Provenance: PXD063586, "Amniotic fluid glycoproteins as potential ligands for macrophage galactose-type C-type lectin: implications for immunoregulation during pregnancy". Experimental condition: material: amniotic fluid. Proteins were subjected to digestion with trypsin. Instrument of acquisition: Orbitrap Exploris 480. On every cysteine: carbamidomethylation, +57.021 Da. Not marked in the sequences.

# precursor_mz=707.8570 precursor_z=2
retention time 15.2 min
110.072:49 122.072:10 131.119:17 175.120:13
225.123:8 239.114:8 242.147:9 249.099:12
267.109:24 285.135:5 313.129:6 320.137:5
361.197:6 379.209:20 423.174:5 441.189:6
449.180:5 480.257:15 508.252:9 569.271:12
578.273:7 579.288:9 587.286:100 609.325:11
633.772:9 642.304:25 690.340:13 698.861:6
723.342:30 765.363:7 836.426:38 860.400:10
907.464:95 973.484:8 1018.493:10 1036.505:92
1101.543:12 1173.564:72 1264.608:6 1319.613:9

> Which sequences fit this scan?
LQHEALNEAFSR
Probability: 0.99
Next best: -

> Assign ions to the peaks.
175.120 y1; 480.257 y4; 723.342 y6; 836.426 y7; 907.464 y8; 1036.505 y9; 1173.564 y10; 587.286 y10^2+; 242.147 b2; 379.209 b3; 508.252 b4; 579.288 b5; 1018.493 y9-18; 642.304 y11-18^2+; 225.123 b2-17; 361.197 b3-18; 239.114 internal-HE-28; 249.099 internal-HE-18; 267.109 internal-HE; 110.072 immonium H

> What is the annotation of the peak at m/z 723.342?
Ion: y6. m/z: 723.342. Corresponds to the last 6 residues (NEAFSR), charge 1+.

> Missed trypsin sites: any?
It has none.

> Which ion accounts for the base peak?
m/z 587.286 is labelled y10^2+, which refers to the last 10 residues (HEALNEAFSR), charge 2+.

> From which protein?
Pappalysin-2 (PAPPA2, Q9BXP8), residues 549 to 560.